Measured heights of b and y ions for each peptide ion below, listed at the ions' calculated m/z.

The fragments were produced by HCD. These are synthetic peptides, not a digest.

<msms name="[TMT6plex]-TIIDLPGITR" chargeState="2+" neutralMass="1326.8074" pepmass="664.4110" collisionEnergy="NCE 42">
<masses>175.119 276.167 331.218 389.251 444.302 446.272 543.325 557.386 656.409 672.413 771.436 785.497 884.520 939.571 997.604 1052.655</masses>
<heights>0.33 0.06 0.37 0.02 0.28 0.04 0.25 0.11 1.00 0.88 0.08 0.24 0.06 0.13 0.09 0.02</heights>
<annotation>"y1" "y2" "b1" "y3" "b2" "y4" "y5" "b3" "y6" "b4" "y7" "b5" "y8" "b7" "y9" "b8"</annotation>
</msms>

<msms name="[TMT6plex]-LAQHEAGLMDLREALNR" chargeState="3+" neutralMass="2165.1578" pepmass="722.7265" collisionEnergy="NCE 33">
<masses>175.119 289.162 340.208 343.254 379.717 402.246 404.729 414.291 436.259 440.248 468.759 473.283 493.773 525.301 542.350 559.293 590.821 602.326 644.346 648.334 679.409 679.864 744.385 782.927 808.451 812.915 847.448 871.511 876.944 879.489 882.967 912.463 936.510 939.509 986.538 996.530 1049.594 1180.635 1287.684 1295.661 1358.721</masses>
<heights>0.32 0.02 0.16 0.21 0.02 0.02 0.26 0.15 1.00 0.12 0.26 0.13 0.02 0.06 0.41 0.01 0.01 0.13 0.04 0.07 0.12 0.15 0.05 0.01 0.11 0.09 0.02 0.09 0.04 0.05 0.02 0.16 0.06 0.01 0.02 0.14 0.05 0.04 0.06 0.20 0.02</heights>
<annotation>"y1" "y2" "b4 2+" "b1" "y6 2+" "y3" "b5 2+" "b2" "y7 2+" "b6 2+" "b7 2+" "y4" "y8 2+" "b8 2+" "b3" "y9 2+" "b9 2+" "y5" "y11 2+" "b10 2+" "b4" "y12 2+" "y13 2+" "b12 2+" "b5" "y14 2+" "b13 2+" "y7" "y15 2+" "b6" "b14 2+" "y16 2+" "b7" "b15 2+" "y8" "b16 2+" "b8" "b9" "y11" "b10" "y12"</annotation>
</msms>

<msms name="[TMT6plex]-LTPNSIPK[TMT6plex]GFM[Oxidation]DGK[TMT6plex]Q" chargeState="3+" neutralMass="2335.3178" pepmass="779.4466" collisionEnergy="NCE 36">
<masses>147.076 343.254 412.213 444.302 504.334 561.356 655.398 676.383 683.927 741.413 742.430 757.461 797.955 823.418 841.471 855.514 888.492 947.019 952.567 997.543 1027.508 1481.819</masses>
<heights>0.05 0.88 0.04 0.93 0.05 1.00 0.28 0.16 0.11 0.33 0.47 0.16 0.02 0.03 0.02 0.38 0.12 0.13 0.01 0.09 0.05 0.04</heights>
<annotation>"y1" "b1" "y5 2+" "b2" "y2" "y3" "b4" "y4" "b9 2+" "y9 2+" "b5" "b10 2+" "y10 2+" "y5" "y11 2+" "b6" "b12 2+" "y13 2+" "b7" "y14 2+" "y7" "y9"</annotation>
</msms>

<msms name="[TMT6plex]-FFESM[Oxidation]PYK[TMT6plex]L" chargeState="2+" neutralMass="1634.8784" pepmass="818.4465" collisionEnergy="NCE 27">
<masses>377.239 489.360 524.307 653.350 740.382 749.476 752.899 887.417 896.511 983.543 1112.586 1147.533 1259.654</masses>
<heights>0.58 0.22 0.23 0.55 0.28 0.95 1.00 0.41 0.07 0.22 0.09 0.06 0.23</heights>
<annotation>"b1" "y2" "b2" "b3" "b4" "y4" "b8 2+" "b5" "y5" "y6" "y7" "b7" "y8"</annotation>
</msms>

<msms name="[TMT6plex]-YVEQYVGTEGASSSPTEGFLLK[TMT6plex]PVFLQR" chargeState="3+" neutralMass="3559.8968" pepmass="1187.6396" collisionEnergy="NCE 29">
<masses>175.119 303.178 393.234 416.262 492.302 558.858 563.330 615.400 621.345 671.942 745.476 749.403 759.451 773.987 838.508 912.466 937.559 981.075 1011.535 1024.591 1103.625 1116.709 1132.136 1169.604 1229.793 1247.181 1275.692 1298.647 1325.226 1342.877 1355.668 1401.734 1406.758 1426.705 1513.737 1546.967 1687.801 1693.900 1874.110</masses>
<heights>0.23 0.07 0.34 0.07 0.32 0.10 0.10 0.10 0.34 0.08 0.05 0.45 1.00 0.22 0.06 0.54 0.30 0.09 0.69 0.06 0.04 0.25 0.13 0.16 0.16 0.05 0.14 0.19 0.06 0.11 0.06 0.11 0.04 0.13 0.07 0.11 0.08 0.05 0.11</heights>
<annotation>"y1" "y2" "b1" "y3" "b2" "y7 2+" "y4" "y8 2+" "b3" "y9 2+" "y10 2+" "b4" "y6" "y11 2+" "y12 2+" "b5" "y14 2+" "y15 2+" "b6" "y16 2+" "y18 2+" "y7" "y19 2+" "b8" "y8" "y21 2+" "y22 2+" "b9" "y23 2+" "y9" "b10" "b22 2+" "y24 2+" "b11" "b12" "y11" "b14" "b27 2+" "y14"</annotation>
</msms>

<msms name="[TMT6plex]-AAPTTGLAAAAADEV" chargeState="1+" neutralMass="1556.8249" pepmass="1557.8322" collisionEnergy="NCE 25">
<masses>372.244 570.345 671.393 728.414 841.498 912.535 983.572 1054.609 1125.646 1186.595 1196.684 1311.711 1440.753</masses>
<heights>0.50 0.20 0.28 0.19 0.58 0.68 1.00 0.89 0.90 0.63 0.51 1.00 0.61</heights>
<annotation>"b2" "b4" "b5" "b6" "b7" "b8" "b9" "b10" "b11" "y13" "b12" "b13" "b14"</annotation>
</msms>